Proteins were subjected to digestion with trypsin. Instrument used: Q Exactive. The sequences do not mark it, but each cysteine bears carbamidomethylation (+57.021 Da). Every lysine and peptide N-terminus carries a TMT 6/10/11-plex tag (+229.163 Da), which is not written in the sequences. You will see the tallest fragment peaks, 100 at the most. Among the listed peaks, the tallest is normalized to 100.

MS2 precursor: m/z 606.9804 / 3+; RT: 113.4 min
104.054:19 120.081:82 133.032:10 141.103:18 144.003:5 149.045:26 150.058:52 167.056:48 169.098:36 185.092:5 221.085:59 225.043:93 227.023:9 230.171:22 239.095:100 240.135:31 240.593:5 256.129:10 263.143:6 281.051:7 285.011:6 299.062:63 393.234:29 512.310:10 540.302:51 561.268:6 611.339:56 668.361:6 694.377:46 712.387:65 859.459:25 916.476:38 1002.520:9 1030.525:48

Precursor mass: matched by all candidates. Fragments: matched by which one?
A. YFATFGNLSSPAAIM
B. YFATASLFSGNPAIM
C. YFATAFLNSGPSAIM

Candidate A.

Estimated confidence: 0.99
Fragment assignments:
104.054 immonium M
120.081 immonium F
141.103 int(PA-CO)
150.058 y1
169.098 int(PA)
185.092 int(SP)
230.171 cleaved tag
240.135 int(PAA)
256.129 int(SPA)
263.143 y2
393.234 b1
512.310 a2
540.302 b2
611.339 b3
694.377 b4-H2O
712.387 b4
859.459 b5
916.476 b6
1002.520 a7
1030.525 b7